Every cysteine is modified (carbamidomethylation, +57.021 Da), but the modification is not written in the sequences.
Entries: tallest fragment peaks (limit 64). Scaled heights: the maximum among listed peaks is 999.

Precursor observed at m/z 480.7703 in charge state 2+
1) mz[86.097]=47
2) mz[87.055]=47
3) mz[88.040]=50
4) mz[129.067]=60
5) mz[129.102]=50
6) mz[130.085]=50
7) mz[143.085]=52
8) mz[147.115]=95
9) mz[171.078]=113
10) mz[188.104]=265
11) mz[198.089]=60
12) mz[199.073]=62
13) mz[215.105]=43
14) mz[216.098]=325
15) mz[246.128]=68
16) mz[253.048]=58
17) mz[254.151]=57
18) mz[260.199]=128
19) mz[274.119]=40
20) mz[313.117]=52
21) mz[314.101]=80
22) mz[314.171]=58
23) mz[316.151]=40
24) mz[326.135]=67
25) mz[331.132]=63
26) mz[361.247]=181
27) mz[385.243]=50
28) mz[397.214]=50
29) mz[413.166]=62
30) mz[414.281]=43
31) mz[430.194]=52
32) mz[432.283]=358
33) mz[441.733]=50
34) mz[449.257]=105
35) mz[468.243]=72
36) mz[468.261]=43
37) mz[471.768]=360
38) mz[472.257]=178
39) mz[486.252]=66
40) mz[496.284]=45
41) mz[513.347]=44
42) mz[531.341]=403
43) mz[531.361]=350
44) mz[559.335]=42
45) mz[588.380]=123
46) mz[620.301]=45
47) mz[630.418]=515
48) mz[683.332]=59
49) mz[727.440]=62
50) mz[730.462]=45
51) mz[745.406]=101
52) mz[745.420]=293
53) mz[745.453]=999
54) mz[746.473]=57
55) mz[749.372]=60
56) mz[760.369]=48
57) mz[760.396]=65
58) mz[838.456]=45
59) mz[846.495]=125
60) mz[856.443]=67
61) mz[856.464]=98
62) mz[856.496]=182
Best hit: NTDVVATLK (high, 99%)
Monoisotopic mass: 959.5288 Da
Precursor error: -2.8 ppm
Backbone bonds with an ion: 8 of 8
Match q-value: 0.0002
Organism: Homo sapiens
Labelled peaks: 86.097 [immonium L/I], 87.055 [a1], 88.040 [immonium D], 129.102 [y1-18], 130.085 [y1-17], 147.115 [y1], 188.104 [a2], 198.089 [b2-18], 199.073 [b2-17], 215.105 [int DV], 216.098 [b2], 260.199 [y2], 313.117 [b3-18], 314.101 [b3-17], 314.171 [int DVV], 316.151 [int TDV], 361.247 [y3], 385.243 [int VATL], 413.166 [b4-17], 430.194 [b4], 432.283 [y4], 471.768 [prec-18^2+], 472.257 [prec-17^2+], 513.347 [y5-18], 531.341 [y5], 630.418 [y6], 683.332 [b7-18], 727.440 [y7-18], 745.453 [y7], 846.495 [y8]

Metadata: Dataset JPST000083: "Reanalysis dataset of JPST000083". organism=Homo sapiens. The sample: strain: 414C2 induced pluripotent stem cell line; material: cells. Proteins were proteolysed with trypsin. Analysis was carried out on TripleTOF 5600.